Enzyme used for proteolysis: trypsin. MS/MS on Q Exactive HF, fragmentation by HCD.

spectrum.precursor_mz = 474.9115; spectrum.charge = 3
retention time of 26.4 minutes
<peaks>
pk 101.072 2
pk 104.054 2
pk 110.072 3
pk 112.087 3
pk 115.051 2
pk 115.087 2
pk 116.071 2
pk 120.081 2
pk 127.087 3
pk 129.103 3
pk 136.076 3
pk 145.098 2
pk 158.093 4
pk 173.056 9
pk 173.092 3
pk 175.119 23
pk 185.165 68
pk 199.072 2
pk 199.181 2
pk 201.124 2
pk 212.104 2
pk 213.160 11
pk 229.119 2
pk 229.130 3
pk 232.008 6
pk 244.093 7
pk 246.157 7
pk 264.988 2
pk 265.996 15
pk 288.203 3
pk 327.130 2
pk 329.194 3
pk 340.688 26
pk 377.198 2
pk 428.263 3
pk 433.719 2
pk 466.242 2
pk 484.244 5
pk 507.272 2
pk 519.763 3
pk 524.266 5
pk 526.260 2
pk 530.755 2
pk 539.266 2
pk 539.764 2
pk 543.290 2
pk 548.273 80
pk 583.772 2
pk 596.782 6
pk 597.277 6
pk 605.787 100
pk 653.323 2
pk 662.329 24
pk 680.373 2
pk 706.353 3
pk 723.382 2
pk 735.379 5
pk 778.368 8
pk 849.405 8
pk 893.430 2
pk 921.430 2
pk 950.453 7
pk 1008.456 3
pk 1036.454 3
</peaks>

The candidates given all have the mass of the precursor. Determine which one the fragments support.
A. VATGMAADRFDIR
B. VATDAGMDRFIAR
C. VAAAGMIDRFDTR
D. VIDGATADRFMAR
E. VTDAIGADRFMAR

D, i.e. VIDGATADRFMAR. Matches among the b and y ions: 3 for A, 3 for B, 2 for C, 13 for D and 9 for E.

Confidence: confident, 99%
Fragment matches: M immonium at 104.054, R-NH3 immonium at 112.087, F immonium at 120.081, AT-CO internal at 145.098, y1-NH3 at 158.093, DG internal at 173.056, AT internal at 173.092, y1 at 175.119, a2 at 185.165, ID-CO internal at 201.124, b2 at 213.160, ID internal at 229.119, y2-NH3 at 229.130, DGA internal at 244.093, y2 at 246.157, y5++ at 340.688, y3 at 377.198, y7++ at 433.719, y8++ at 484.244, y9++ at 519.763, y4 at 524.266, y10-H2O++ at 539.266, y10-NH3++ at 539.764, y10++ at 548.273, y11-H2O++ at 596.782, y11-NH3++ at 597.277, y11++ at 605.787, y12-H2O++ at 653.323, y12++ at 662.329, y5 at 680.373, y6-NH3 at 778.368, y7-NH3 at 849.405, y8-NH3 at 950.453